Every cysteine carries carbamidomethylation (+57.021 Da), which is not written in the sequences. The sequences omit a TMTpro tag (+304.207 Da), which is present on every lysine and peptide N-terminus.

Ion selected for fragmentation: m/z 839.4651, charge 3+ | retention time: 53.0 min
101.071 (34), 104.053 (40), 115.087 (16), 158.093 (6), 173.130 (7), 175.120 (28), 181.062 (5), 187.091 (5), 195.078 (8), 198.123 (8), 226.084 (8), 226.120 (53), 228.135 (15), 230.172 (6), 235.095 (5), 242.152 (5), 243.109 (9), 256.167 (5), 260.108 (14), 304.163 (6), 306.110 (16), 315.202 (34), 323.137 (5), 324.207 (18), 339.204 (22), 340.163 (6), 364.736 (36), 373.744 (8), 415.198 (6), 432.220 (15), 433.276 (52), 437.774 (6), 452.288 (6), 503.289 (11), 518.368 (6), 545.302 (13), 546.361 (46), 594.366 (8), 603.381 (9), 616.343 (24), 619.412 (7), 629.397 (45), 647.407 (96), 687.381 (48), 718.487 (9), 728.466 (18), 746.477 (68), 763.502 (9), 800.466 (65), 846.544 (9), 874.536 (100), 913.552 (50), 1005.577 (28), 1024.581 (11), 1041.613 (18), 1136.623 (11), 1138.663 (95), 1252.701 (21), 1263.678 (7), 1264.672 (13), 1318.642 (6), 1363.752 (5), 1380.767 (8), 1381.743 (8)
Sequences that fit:
1) QLTVQMMQNPQILAALQER: 0.99
Modified residues: only the fixed ones
Calculated monoisotopic mass: 2515.3575 Da
Mass error: +6.3 ppm
Cleavages seen: 18 of 18
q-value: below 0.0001
Protein match: Nucleosome assembly protein 1-like 1 (Nap1l1, P28656)
Location: 37-55
Species: Mus musculus
Neutral mass: 2515.373 Da
Stretches of unproven order: none
Fragment matches: y1 175.120, y2 304.163, y3 432.220, y4 545.302, y5 616.343, y6 687.381, y7 800.466, y8 913.552, y9 1041.613, y10 1138.663, y11 1252.701, y12 1380.767, b1 433.276, b2 546.361, b3 647.407, b4 746.477, b5 874.536, b6 1005.577, b7 1136.623, b8 1264.672, y1-NH3 158.093, y3-NH3 415.198, y9-NH3 1024.581, b3-H2O 629.397, b4-H2O 728.466, a2 518.368, a3 619.412, a5 846.544, int. PQ-CO 198.123, int. PQ 226.120, int. VQ 228.135, int. QI 242.152, int. QN 243.109, int. LAA 256.167, int. QM 260.108, int. PQI 339.204, int. QNP 340.163, int. PQIL 452.288, int. PQILAA 594.366, immonium Q 101.071, immonium M 104.053

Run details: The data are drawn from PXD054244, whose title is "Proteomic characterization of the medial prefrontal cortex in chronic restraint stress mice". Taxonomy: Mus musculus. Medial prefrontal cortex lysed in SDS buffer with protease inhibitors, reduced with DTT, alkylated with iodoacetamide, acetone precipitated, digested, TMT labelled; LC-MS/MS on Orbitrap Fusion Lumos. Recorded for this sample: material: medial prefrontal cortex. Digestion enzyme: trypsin. Measured on Orbitrap Fusion Lumos.